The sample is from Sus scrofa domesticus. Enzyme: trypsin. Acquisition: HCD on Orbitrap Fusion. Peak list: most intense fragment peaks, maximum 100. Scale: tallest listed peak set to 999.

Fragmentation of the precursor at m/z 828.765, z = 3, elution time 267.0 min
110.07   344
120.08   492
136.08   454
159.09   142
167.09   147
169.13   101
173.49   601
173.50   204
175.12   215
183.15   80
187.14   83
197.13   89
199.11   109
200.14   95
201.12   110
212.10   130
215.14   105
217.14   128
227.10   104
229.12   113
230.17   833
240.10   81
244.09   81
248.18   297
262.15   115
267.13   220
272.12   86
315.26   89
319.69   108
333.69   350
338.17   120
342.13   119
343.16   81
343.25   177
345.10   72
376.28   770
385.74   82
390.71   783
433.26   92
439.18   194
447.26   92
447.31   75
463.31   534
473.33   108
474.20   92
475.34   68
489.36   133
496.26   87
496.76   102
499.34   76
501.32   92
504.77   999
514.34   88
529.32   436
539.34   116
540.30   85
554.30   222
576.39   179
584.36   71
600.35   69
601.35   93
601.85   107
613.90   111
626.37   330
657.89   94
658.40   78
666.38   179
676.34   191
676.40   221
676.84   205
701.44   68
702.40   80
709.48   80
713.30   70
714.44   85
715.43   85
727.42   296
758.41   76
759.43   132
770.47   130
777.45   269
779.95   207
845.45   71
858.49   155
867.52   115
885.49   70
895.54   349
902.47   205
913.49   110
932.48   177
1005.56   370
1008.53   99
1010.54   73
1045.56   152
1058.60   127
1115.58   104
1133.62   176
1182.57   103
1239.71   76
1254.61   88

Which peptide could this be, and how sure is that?
[TMT6plex]-LWFTLDQPPEDWTYSK[TMT6plex]
Estimated confidence: confident

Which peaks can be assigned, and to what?
mz,ion
230.17,tag ion
376.28,y1
463.31,y2
120.08,imm(F)
136.08,imm(Y)
1005.56,b6
626.37,y3
727.42,y4
777.45,b4
676.40,b3
676.84,y9++ iso1
439.18,internal PPED
676.34,y9++
343.25,b1
1133.62,b7
159.09,imm(W)
342.13,internal PED
913.49,y5
315.26,a1
1254.61,y8

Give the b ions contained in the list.
b1, b3, b4, b6 and b7.

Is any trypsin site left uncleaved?
It has none.

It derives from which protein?
cytochrome-b5 reductase (A0A8D0WV32), residues 421 to 436 (not unique: other genes encoding it, 7).